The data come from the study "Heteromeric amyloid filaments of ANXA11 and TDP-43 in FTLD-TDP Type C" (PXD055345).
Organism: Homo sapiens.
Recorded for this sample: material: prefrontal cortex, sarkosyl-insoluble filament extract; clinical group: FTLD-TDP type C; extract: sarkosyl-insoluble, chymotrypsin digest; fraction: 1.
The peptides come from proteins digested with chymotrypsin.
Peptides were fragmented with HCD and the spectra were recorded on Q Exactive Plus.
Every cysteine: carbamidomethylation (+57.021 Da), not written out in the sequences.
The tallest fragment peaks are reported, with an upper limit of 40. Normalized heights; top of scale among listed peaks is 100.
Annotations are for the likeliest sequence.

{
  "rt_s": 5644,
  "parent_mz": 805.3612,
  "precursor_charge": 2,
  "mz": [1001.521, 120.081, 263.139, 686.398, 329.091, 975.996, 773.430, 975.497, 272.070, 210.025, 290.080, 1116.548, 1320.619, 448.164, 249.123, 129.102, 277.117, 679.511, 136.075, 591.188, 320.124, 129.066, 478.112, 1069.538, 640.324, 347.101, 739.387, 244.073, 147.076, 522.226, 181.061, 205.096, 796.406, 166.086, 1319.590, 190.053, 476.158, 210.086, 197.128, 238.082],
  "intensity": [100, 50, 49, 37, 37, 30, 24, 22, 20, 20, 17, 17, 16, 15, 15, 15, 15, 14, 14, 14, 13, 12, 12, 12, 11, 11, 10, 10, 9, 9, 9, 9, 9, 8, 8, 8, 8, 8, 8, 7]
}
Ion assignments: 166.086 (y1) | 263.139 (y2) | 686.398 (y6) | 773.430 (y7) | 1001.521 (y9) | 1116.548 (y10) | 290.080 (b2) | 347.101 (b3) | 272.070 (b2-H2O) | 329.091 (b3-H2O) | 476.158 (b4-H2O) | 591.188 (b5-H2O) | 197.128 (int(VP)) | 205.096 (int(GF)) | 320.124 (int(GFD)) | 640.324 (int(PMSPAR)) | 120.081 (imm(F))
Proposed sequence: ECGFDPMSPARVPF (very high)
Theoretical neutral mass: 1608.7065 Da
Precursor mass error: +0.8 ppm
Share of listed intensity explained: 59%
Protein match: NADH-ubiquinone oxidoreductase chain 3 (MT-ND3, P03897)
Protein positions: 38-51
Stretches of unproven order: E1-C2, P6-M7, P9-V12